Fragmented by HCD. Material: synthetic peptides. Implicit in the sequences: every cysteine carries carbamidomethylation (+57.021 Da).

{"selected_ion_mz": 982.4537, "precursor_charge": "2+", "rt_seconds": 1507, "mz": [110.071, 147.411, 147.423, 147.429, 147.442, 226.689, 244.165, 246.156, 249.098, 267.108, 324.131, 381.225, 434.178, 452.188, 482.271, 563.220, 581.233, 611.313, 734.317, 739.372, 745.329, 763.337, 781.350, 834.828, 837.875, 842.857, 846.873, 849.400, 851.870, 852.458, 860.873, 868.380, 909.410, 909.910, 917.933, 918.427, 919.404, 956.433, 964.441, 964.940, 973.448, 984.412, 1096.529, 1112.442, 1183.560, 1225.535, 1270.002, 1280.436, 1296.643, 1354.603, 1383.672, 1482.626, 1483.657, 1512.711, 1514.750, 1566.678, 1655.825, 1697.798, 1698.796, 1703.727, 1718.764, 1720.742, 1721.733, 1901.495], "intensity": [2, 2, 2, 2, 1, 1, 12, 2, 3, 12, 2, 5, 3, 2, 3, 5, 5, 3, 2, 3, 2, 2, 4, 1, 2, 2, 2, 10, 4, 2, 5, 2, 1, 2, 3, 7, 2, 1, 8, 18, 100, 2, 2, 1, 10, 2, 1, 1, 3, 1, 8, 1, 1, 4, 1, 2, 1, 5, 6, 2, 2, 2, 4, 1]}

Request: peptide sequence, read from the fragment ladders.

A neutral mass of 1962.893 Da follows from the precursor at m/z 982.4537 with charge 2+.

y series, read from the C-terminus, beginning at water plus a proton (19.018):
y2 244.165: +225.147 = a gap (could be K + P, in either order)
y3 381.225: +137.060 = H
y4 482.271: +101.046 = T
y5 611.313: +129.042 = E
y6 739.372: +128.059 = Q
y7 852.458: +113.086 = L/I
y9 1096.529: +244.071 = a gap (could be D + E, or M(+15.99) + P, in either order)
y10 1183.560: +87.031 = S
y11 1296.643: +113.083 = L/I
y12 1383.672: +87.029 = S
y13 1512.711: +129.039 = E
y15 1697.798: +185.087 = a gap (could be A + N, or G + Q, in either order)
Spacing between the final y ion and MH+: 266.10 = a gap (could be E + H, in either order)

Stepping through the b ions from the N-terminus, beginning from a proton (1.007):
b2 267.108: +266.101 = a gap (could be E + H, in either order)
b3 324.131: +57.023 = G
b4 452.188: +128.057 = Q
b5 581.233: +129.045 = E
b7 781.350: +200.117 = a gap (could be L/I + S, or T + V, in either order)
b8 868.380: +87.030 = S
b10 1112.442: +244.062 = a gap (could be D + E, in either order)
b11 1225.535: +113.093 = L/I
b13 1482.626: +257.091 = a gap (could be C(+57.02) + P, or E + Q, in either order)
b15 1720.742: +238.116 = a gap (could be H + T, in either order)
The whole peptide (MH+ - H2O) lies 225.15 above the last b ion, matching a gap (could be K + P, in either order)

Sequence with mass gaps: [266.101]GQESLS[244.062]LQETH[225.147]. Read L as L or I.

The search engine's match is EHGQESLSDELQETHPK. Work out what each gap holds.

266.101 Da is EH, whose residues add up to 266.102.
244.062 Da is DE, whose residues add up to 244.070.
225.147 Da is PK, whose residues add up to 225.148.
The whole peptide comes to 1962.892 Da, against 1962.893 measured.

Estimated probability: 0.99
Annotation: 973.448 -> precursor-H2O++ | 267.108 -> b2 | 244.165 -> y2 | 1183.560 -> y10 | 849.400 -> y15++ | 1383.672 -> y12 | 1698.796 -> y15 isotope | 860.873 -> b15++ | 581.233 -> b5 | 563.220 -> b5-H2O | 381.225 -> y3 | 1697.798 -> y15 | 851.870 -> b15-H2O++ | 1512.711 -> y13 | 781.350 -> b7 | 1721.733 -> b15 isotope | 482.271 -> y4 | 917.933 -> y16++ | 249.098 -> b2-H2O | 739.372 -> y6 | 1296.643 -> y11 | 434.178 -> b4-H2O | 611.313 -> y5 | 1225.535 -> b11 | 324.131 -> b3 | 1096.529 -> y9 | 452.188 -> b4 | 1720.742 -> b15 | 763.337 -> b7-H2O | 852.458 -> y7 | 110.071 -> imm H | 1703.727 -> b15-NH3 | 909.910 -> b16++ isotope | 868.380 -> b8 | 1112.442 -> b10 | 909.410 -> b16++ | 1482.626 -> b13